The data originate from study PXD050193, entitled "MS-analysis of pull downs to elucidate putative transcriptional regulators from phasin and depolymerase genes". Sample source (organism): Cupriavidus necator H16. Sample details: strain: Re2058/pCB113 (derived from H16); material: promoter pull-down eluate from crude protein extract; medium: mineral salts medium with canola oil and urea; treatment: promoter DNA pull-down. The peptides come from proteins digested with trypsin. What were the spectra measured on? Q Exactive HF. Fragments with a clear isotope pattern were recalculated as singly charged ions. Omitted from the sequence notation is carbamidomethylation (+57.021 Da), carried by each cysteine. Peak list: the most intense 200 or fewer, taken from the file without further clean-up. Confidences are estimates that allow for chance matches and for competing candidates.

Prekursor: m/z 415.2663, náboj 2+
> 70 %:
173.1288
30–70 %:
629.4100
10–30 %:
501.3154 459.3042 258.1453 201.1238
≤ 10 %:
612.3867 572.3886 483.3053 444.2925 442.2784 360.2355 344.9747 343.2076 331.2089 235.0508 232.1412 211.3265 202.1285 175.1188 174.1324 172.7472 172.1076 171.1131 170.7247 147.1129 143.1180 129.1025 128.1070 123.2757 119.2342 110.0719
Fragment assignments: 173.1288 [a2] | 629.4100 [y6] | 201.1238 [b2] | 459.3042 [y4] | 258.1453 [b3] | 360.2355 [y3] | 143.1180 [internal LG-CO] | 174.1324 [a2 13C] | 171.1131 [internal LG] | 572.3886 [y5] | 129.1025 [y1-H2O] | 612.3867 [y6-NH3] | 442.2784 [y4-NH3] | 147.1129 [y1] | 343.2076 [y3-NH3] | 202.1285 [b2 13C]
Candidate: SLGLVGRK [0.99]
Mods: none; Chemical formula: C36H68N12O10; Theoretical neutral mass: 828.5181 Da; Taxon: Cupriavidus necator; Measured neutral mass: 828.518 Da; Order not shown by the fragments: S1-L2, G6-R7